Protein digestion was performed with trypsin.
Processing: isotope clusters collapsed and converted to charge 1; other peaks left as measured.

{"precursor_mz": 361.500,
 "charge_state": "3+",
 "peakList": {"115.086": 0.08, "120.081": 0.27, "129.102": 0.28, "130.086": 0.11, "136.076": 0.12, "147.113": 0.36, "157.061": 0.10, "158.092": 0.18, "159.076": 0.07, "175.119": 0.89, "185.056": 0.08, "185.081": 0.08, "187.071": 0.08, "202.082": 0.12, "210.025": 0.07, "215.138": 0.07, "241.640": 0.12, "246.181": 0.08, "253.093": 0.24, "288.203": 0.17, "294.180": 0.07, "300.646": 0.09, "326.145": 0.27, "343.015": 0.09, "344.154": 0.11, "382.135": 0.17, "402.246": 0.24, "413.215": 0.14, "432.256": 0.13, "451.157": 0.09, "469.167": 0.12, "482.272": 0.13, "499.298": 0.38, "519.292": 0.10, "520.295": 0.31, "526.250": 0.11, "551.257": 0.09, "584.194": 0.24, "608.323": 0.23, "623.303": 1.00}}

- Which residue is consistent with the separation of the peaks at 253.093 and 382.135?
  Peak-to-peak difference 129.042; matches glutamate (E), residue mass 129.043.

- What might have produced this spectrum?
  1. DHESDPNLR | firm

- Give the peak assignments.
  158.092 y1-NH3, 175.119 y1, 241.640 y4-NH3^2, 253.093 b2, 288.203 y2, 382.135 b3, 402.246 y3, 451.157 b4-H2O, 469.167 b4, 482.272 y4-NH3, 499.298 y4, 584.194 b5

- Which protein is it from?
  Zinc finger CCCH domain-containing protein 14-like (LOC104248468, A0A1U7YM22, Nicotiana sylvestris), residues 211 to 219 (not unique: other genes encoding it, 2).

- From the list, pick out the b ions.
  b2, b3, b4 and b5.